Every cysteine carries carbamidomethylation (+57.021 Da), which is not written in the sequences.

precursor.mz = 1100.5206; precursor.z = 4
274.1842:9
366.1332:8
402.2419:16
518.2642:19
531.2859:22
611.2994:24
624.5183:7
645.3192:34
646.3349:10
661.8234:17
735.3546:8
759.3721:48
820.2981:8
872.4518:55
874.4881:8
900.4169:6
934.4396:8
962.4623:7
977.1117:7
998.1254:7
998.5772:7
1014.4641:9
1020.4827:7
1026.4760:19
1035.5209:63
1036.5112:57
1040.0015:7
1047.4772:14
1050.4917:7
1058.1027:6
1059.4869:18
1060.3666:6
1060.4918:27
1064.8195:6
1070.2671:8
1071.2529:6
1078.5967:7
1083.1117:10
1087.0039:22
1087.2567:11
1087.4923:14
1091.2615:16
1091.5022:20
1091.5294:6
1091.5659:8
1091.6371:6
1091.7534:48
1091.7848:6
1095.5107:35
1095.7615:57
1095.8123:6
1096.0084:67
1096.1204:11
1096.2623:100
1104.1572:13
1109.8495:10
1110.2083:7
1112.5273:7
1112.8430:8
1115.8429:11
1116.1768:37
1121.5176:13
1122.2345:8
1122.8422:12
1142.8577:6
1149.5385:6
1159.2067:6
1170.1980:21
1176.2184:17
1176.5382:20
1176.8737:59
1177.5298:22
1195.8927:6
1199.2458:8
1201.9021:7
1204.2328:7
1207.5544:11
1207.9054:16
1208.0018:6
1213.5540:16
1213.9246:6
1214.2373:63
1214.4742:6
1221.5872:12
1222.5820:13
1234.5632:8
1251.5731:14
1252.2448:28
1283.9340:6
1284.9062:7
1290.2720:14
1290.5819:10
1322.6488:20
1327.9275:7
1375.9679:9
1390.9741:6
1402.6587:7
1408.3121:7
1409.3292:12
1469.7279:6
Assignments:
274.1842 → y(2)
402.2419 → y(3)
518.2642 → y(8)++
531.2859 → y(4)
611.2994 → y(9)++
645.3192 → y(5)
661.8234 → y(10)++
735.3546 → y(11)++
759.3721 → y(6)
872.4518 → y(7)
1035.5209 → y(8)
1096.0084 → precursor-H2O++++
1096.2623 → precursor-NH3++++
1221.5872 → y(9)
1222.5820 → y(9) M+1
1322.6488 → y(10)
1469.7279 → y(11)
Match: DTLM[Oxidation]ISRTPEVTCVVVDVSQDDPEVQFTWYINNEQVR
Match probability: 0.90
Precursor mass error: -5.7 ppm
Share of listed intensity explained: 32%
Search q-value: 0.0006
Order not fixed by the main ion series: D1-Q26, V36-R37

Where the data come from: organism=Homo sapiens. Sample conditions: strain: FreeStyle 293-F; material: cells; treatment: vehicle (DMSO); time: 10 min. The proteins had been digested by trypsin.